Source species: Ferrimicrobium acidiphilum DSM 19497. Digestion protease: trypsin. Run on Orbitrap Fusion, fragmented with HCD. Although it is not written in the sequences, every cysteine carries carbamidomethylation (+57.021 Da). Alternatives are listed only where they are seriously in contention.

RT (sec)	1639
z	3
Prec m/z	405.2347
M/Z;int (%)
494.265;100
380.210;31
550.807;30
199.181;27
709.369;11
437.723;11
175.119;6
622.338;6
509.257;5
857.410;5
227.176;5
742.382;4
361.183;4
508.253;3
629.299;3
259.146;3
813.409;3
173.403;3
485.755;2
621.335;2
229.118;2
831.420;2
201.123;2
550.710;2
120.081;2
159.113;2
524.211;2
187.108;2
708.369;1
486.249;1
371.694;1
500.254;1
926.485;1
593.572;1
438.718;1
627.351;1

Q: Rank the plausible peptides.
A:
- LILDIERGQ(deam)R, 0.98

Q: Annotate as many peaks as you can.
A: y8 2+ at 494.265, y6 2+ at 380.210, y9 2+ at 550.807, a2 at 199.181, y7 2+ at 437.723, y1 at 175.119, y7-NH3 at 857.410, b2 at 227.176, y6-NH3 at 742.382, y3 at 361.183, y5-NH3 at 629.299, y4 2+ at 259.146, y8-NH3 2+ at 485.755, internal LD at 229.118, internal LD-CO at 201.123, y6-NH3 2+ at 371.694, y4-NH3 at 500.254

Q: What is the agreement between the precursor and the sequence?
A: Theoretical m/z = 405.2348, thus error = -0.3 ppm.